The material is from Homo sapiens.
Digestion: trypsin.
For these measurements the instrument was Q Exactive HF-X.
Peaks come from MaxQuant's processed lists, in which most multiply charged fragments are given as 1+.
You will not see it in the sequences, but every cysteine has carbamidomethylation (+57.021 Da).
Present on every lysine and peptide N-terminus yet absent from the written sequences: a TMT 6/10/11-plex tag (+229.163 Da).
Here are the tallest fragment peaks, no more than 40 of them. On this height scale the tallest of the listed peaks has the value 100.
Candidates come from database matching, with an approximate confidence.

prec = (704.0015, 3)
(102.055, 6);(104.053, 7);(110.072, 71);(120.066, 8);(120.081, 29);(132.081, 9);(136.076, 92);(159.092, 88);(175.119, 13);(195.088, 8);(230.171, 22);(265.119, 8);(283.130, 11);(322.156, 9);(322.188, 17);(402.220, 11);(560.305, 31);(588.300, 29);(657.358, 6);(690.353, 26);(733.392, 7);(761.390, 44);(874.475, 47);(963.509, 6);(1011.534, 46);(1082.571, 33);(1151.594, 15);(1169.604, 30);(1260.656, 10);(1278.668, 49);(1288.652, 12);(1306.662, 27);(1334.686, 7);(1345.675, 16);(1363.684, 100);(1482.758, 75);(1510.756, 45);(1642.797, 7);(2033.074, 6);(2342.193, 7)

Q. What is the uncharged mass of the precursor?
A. It is 2108.983 Da, since (m/z − 1.00728) × 3 gives that value.

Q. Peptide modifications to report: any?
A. None to report.

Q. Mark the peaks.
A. 1363.684 -> b11; 136.076 -> Y immonium; 159.092 -> W immonium; 1482.758 -> a12; 110.072 -> H immonium; 1278.668 -> a10; 874.475 -> b6; 1011.534 -> b7; 1510.756 -> b12; 761.390 -> b5; 1082.571 -> b8; 1169.604 -> b9; 120.081 -> F immonium; 1306.662 -> b10; 690.353 -> b4; 230.171 -> whole tag; 322.188 -> int. ALH; 1345.675 -> b11-H2O; 1151.594 -> b9-H2O; 1288.652 -> b10-H2O; 283.130 -> y2; 120.066 -> y1; 265.119 -> y2-H2O; 195.088 -> int. HG; 104.053 -> M immonium; 733.392 -> a5; 102.055 -> y1-H2O

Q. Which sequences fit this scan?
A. TTEEALHASHGFMWYT [secure, 99%]

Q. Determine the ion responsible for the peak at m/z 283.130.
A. The ion at m/z 283.130 is y2, corresponding to the last 2 residues (YT), charge 1+.